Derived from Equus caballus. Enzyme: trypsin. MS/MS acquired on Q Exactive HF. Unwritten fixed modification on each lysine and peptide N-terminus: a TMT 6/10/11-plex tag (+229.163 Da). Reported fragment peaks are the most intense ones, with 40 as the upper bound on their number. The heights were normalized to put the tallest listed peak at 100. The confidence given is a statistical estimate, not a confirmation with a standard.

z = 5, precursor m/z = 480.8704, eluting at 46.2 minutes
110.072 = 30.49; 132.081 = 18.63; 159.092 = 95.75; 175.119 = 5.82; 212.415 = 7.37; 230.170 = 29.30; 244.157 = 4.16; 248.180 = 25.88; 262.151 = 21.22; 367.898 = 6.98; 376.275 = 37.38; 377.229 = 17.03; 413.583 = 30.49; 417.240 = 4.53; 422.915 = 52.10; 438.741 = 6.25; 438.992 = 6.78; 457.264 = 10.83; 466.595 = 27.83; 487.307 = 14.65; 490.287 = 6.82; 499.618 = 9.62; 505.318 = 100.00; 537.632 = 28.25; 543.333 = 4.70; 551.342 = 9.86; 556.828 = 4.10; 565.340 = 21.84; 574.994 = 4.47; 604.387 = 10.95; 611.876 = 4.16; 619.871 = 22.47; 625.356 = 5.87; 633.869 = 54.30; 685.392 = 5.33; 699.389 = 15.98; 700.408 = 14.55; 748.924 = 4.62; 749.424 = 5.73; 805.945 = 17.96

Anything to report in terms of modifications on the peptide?
No, there is none to report.

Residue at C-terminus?
K, lysine.

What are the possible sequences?
1. RKEQEHMVNWVEK: 99%

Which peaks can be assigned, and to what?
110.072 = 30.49 imm(H); 132.081 = 18.63 none; 159.092 = 95.75 imm(W); 175.119 = 5.82 none; 212.415 = 7.37 none; 230.170 = 29.30 tag ion; 244.157 = 4.16 y2-H2O++; 248.180 = 25.88 none; 262.151 = 21.22 none; 367.898 = 6.98 none; 376.275 = 37.38 y1; 377.229 = 17.03 b5+++; 413.583 = 30.49 none; 417.240 = 4.53 none; 422.915 = 52.10 b6+++; 438.741 = 6.25 none; 438.992 = 6.78 none; 457.264 = 10.83 none; 466.595 = 27.83 b7+++; 487.307 = 14.65 y2-H2O; 490.287 = 6.82 none; 499.618 = 9.62 b8+++; 505.318 = 100.00 y2; 537.632 = 28.25 b9+++; 543.333 = 4.70 none; 551.342 = 9.86 none; 556.828 = 4.10 b5-NH3++; 565.340 = 21.84 b5++; 574.994 = 4.47 none; 604.387 = 10.95 y3; 611.876 = 4.16 none; 619.871 = 22.47 none; 625.356 = 5.87 b6-NH3++; 633.869 = 54.30 b6++; 685.392 = 5.33 none; 699.389 = 15.98 b7++; 700.408 = 14.55 none; 748.924 = 4.62 b8++; 749.424 = 5.73 b8++ isotope; 805.945 = 17.96 b9++